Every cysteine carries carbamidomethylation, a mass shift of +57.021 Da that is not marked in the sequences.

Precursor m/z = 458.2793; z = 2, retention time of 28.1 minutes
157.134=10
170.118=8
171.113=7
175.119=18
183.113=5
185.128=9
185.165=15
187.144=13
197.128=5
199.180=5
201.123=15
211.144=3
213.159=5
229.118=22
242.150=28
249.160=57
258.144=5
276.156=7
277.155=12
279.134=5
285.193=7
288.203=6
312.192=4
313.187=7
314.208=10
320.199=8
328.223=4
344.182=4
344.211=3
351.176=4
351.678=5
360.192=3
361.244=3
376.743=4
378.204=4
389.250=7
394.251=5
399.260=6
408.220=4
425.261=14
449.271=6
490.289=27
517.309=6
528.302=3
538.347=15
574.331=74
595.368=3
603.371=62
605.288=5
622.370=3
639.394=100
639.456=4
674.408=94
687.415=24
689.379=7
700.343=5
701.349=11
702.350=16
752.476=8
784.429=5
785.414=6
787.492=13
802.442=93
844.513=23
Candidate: AGLALK[hydroxyisobutyryl]EK, 0.90
Mods: hydroxyisobutyrylation on K6; Chemical formula: C41H74N10O13; Calculated monoisotopic mass: 914.5437 Da; Error: +0.4 ppm; Explained intensity: 30%; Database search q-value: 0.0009; Neutral mass: 914.544 Da; Residues whose order the peaks leave open: E7-K8
Assigned peaks: 276.156 [y2]; 490.289 [y3]; 603.371 [y4]; 674.408 [y5]; 787.492 [y6]; 394.251 [y6++]; 844.513 [y7]; 242.150 [b3]; 313.187 [b4]; 258.144 [y2-H2O]; 312.192 [b6-NH3++]; 285.193 [a4]; 449.271 [prec-H2O++]; 399.260 [int(ALK[hydroxyisobutyryl])]; 528.302 [int(ALK[hydroxyisobutyryl]E)]

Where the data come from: Experimental condition: organism: Botrytis cinerea; strain: B05.10; material: mycelium; genotype: wild type; medium: YEPD; extract: anti-lactyllysine enriched tryptic peptides. Digestion of the proteins employed trypsin. Spectra were recorded on Q Exactive HF using HCD fragmentation.